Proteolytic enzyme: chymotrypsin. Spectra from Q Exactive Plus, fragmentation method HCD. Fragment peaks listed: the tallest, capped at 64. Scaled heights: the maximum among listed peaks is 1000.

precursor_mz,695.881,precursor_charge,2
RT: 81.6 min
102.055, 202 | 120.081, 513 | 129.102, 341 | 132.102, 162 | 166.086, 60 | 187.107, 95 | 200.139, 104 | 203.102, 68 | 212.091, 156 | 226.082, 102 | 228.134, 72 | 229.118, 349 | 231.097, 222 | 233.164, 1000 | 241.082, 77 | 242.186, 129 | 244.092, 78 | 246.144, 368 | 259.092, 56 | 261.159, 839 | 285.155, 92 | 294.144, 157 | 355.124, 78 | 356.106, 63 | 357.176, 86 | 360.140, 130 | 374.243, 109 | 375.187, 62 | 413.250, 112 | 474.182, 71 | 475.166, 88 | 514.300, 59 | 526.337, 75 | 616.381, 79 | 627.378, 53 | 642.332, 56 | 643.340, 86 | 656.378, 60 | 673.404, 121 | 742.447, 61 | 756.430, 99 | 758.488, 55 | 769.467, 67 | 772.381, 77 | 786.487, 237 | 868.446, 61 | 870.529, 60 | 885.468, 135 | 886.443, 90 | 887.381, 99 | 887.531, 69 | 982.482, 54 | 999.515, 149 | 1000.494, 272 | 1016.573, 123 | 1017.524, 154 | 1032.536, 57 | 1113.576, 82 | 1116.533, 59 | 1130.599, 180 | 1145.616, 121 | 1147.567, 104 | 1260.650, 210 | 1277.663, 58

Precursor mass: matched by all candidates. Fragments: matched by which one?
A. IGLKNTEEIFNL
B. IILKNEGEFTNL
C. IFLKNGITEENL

Answer: C

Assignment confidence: 0.99
Labelled peaks:
132.102  y(1)
246.144  y(2)
375.187  y(3)
1017.524  y(9)
1130.599  y(10)
1277.663  y(11)
261.159  b(2)
374.243  b(3)
616.381  b(5)
673.404  b(6)
786.487  b(7)
887.531  b(8)
1016.573  b(9)
1145.616  b(10)
228.134  y(2)-H2O
229.118  y(2)-NH3
357.176  y(3)-H2O
999.515  y(9)-H2O
1000.494  y(9)-NH3
1113.576  y(10)-NH3
1260.650  y(11)-NH3
656.378  b(6)-NH3
769.467  b(7)-NH3
233.164  a(2)
758.488  a(7)
203.102  internal-TE-CO
226.082  internal-EN-H2O
231.097  internal-TE
241.082  internal-EE-H2O
242.186  internal-LK
244.092  internal-EN
259.092  internal-EE
285.155  internal-NGI
360.140  internal-TEE
413.250  internal-LKNG
474.182  internal-TEEN
102.055  immonium E
120.081  immonium F